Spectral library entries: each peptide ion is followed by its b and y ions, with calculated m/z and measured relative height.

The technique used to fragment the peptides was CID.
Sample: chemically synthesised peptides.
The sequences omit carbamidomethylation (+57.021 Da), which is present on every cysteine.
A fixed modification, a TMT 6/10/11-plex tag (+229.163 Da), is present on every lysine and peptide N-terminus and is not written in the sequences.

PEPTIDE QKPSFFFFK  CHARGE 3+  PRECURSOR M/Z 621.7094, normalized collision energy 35
335.710 2 y3 2+
358.229 67 b1
376.276 23 y1
406.773 3 b3 2+
450.289 26 b4 2+
523.344 100 y2
574.821 4 y7 2+
597.358 90 b6 2+
670.413 86 y3
715.487 9 b2
744.426 23 b8 2+
753.450 55 y8 2+
817.481 76 y4
899.571 2 b4
964.549 8 y5
1046.640 3 b5
1051.581 3 y6
1148.634 32 y7
1193.708 3 b6
1340.777 3 b7
1487.845 2 b8

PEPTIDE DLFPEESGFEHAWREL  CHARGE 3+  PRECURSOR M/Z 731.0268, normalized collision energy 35
337.685 2 y5 2+
345.197 30 b1
406.214 18 y6 2+
417.246 12 y3
458.281 12 b2
470.735 5 y7 2+
544.270 11 y8 2+
572.780 15 y9 2+
603.325 51 y4
605.350 76 b3
616.296 40 y10 2+
674.362 100 y5
680.818 80 y11 2+
702.402 52 b4
745.339 7 y12 2+
759.359 50 b11 2+
793.865 20 y13 2+
794.878 42 b12 2+
811.421 44 y6
831.445 31 b5
867.400 7 y14 2+
887.917 17 b13 2+
923.942 24 y15 2+
940.464 25 y7
960.488 27 b6
965.968 6 b14 2+
1030.489 3 b15 2+
1047.520 8 b7
1087.532 8 y8
1104.541 19 b8
1144.553 11 y9
1231.585 10 y10
1251.609 5 b9
1360.628 2 y11
1380.652 16 b10

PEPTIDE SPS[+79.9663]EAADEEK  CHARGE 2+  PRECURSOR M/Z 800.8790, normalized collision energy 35
317.202 44 b1
376.276 35 y1
410.716 1 y5 2+
414.255 10 b2
446.235 3 y6 2+
505.318 24 y2
581.253 5 b3
594.255 8 y8 2+
634.361 100 y3
642.782 8 y9 2+
710.296 16 b4
749.388 23 y4
781.333 18 b5
820.425 28 y5
852.370 10 b6
891.462 50 y6
967.397 40 b7
1020.505 49 y7
1096.440 9 b8
1187.503 37 y8
1225.482 11 b9
1284.556 24 y9

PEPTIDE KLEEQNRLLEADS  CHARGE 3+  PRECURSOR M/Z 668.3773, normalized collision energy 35
350.760 10 b2 2+
415.281 60 b3 2+
479.802 40 b4 2+
543.832 20 b5 2+
587.428 10 b1
600.853 40 b6 2+
647.325 40 y6
652.310 10 y11 2+
678.904 20 b7 2+
735.446 20 b8 2+
791.988 50 b9 2+
856.509 100 b10 2+
892.028 50 b11 2+
917.469 10 y8
949.541 40 b12 2+
958.597 10 b4
1045.527 10 y9
1174.570 10 y10

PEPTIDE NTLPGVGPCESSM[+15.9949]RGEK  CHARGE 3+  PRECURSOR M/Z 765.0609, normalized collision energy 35
445.261 25 b2
520.274 25 y7 2+
558.345 100 b3
811.488 25 b6
868.509 100 b7
975.485 25 y16 2+

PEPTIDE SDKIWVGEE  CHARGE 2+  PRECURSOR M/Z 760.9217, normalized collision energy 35
317.202 3 b1
334.124 2 y3
432.229 34 b2
433.193 7 y4
451.789 28 b4 2+
544.829 82 b5 2+
545.311 16 y7 2+
594.363 96 b6 2+
602.824 3 y8 2+
619.272 7 y5
622.874 38 b7 2+
687.395 100 b8 2+
732.356 7 y6
789.487 6 b3
902.571 14 b4
1088.651 10 b5
1089.614 36 y7
1187.719 3 b6
1204.641 3 y8
1244.740 1 b7

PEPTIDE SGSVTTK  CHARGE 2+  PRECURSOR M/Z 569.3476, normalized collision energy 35
317.202 12 b1
339.223 2 y4 2+
374.224 9 b2
376.276 31 y1
382.739 4 y5 2+
411.250 3 y6 2+
461.256 27 b3
477.323 29 y2
560.324 100 b4
578.371 38 y3
661.372 20 b5
677.440 20 y4
762.419 12 b6
764.472 13 y5
821.493 32 y6

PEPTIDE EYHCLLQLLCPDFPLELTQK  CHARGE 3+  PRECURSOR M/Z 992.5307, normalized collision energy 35
359.213 3 b1
376.276 23 y1
410.186 8 b4 2+
466.729 10 b5 2+
504.334 5 y2
523.271 10 b6 2+
529.326 5 y7 2+
587.300 54 b7 2+
602.861 8 y8 2+
605.382 10 y3
643.842 77 b8 2+
659.335 5 b3
660.374 3 y9 2+
700.384 44 b9 2+
708.900 46 y10 2+
718.466 10 y4
780.399 79 b10 2+
788.916 23 y11 2+
819.366 8 b4
828.926 15 b11 2+
845.458 18 y12 2+
847.509 10 y5
886.439 31 b12 2+
902.000 5 y13 2+
932.450 13 b5
959.973 62 b13 2+
960.593 100 y6
966.029 36 y14 2+
1008.500 3 b14 2+
1022.571 5 y15 2+
1045.534 33 b6
1057.646 49 y7
1065.042 15 b15 2+
1079.113 5 y16 2+
1129.563 15 b16 2+
1159.129 3 y17 2+
1173.592 10 b7
1186.105 18 b17 2+
1204.714 15 y8
1227.658 8 y18 2+
1236.629 10 b18 2+
1286.677 5 b8
1300.658 13 b19 2+
1319.741 8 y9
1399.760 23 b9
1416.794 72 y10
1559.791 13 b10
1576.824 28 y11
1689.908 5 y12
1802.992 3 y13